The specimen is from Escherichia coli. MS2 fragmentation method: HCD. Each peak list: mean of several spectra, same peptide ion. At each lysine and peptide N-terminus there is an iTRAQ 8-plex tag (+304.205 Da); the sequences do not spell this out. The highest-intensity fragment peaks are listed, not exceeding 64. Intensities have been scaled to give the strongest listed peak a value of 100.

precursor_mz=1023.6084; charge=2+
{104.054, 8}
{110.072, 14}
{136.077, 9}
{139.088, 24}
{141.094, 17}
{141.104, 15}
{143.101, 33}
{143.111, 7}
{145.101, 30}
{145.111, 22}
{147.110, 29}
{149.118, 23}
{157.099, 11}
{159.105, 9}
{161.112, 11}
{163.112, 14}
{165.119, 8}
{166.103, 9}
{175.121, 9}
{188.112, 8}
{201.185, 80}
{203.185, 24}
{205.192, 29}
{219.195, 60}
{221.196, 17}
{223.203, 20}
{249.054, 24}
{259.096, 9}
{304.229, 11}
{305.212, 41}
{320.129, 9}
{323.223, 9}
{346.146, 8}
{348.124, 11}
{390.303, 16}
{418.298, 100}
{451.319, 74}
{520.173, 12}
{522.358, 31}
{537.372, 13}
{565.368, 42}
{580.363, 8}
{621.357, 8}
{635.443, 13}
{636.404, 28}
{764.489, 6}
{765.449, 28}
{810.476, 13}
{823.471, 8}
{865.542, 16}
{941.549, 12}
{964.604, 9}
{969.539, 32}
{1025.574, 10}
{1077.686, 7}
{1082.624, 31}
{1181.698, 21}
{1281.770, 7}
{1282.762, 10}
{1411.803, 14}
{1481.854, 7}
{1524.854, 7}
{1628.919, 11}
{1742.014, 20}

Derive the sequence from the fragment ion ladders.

Precursor m/z 1023.6084 at 2+ works out to 2045.202 Da neutral mass.

Reading from the C-terminal end, the y series starts at water plus a proton (19.018):
y1 451.319: +432.301 = K(+304.21)
y2 522.358: +71.039 = A
y3 635.443: +113.085 = L/I
y4 764.489: +129.046 = E
y5 865.542: +101.053 = T
y6 964.604: +99.062 = V
y7 1077.686: +113.082 = L/I
y9 1281.770: +204.084 = maybe F + G; order not shown
y11 1481.854: +200.084 = maybe A + E; order not shown
y12 1628.919: +147.065 = F
What remains between the final y ion and the whole peptide (MH+)? 417.29 = L/I with the terminal +304.21

The b ladder begins at 1.007 (a proton) and is read from the N-terminus:
b1 418.298: +417.291 = L/I with the terminal +304.21
b2 565.368: +147.070 = F
b3 636.404: +71.036 = A
b4 765.449: +129.045 = E
b6 969.539: +204.090 = maybe F + G; order not shown
b7 1082.624: +113.085 = L/I
b8 1181.698: +99.074 = V
b10 1411.803: +230.105 = maybe E + T, or M + V; order not shown
From: last b ion; to: whole peptide (MH+ - H2O); difference: 616.40 = a gap, not read here

That gives LFAE{204.090}LVTELAK; these steps do not settle the rest. Mass does not tell L from I, so L stands for either.

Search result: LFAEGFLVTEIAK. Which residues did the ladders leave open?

204.090: GF, 204.090 by calculation
Its calculated mass is 2045.202 Da, and the precursor gives 2045.202.

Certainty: 0.99
Assigned peaks:
| m/z | ion |
|---|---|
| 305.212 | cleaved tag |
| 390.303 | a1 |
| 418.298 | b1 |
| 451.319 | y1 |
| 522.358 | y2 |
| 537.372 | a2 |
| 565.368 | b2 |
| 635.443 | y3 |
| 636.404 | b3 |
| 764.489 | y4 |
| 765.449 | b4 |
| 865.542 | y5 |
| 941.549 | a6 |
| 964.604 | y6 |
| 969.539 | b6 |
| 1077.686 | y7 |
| 1082.624 | b7 |
| 1181.698 | b8 |
| 1281.770 | y9 |
| 1282.762 | y9+i |
| 1411.803 | b10 |
| 1481.854 | y11 |
| 1524.854 | b11 |
| 1628.919 | y12 |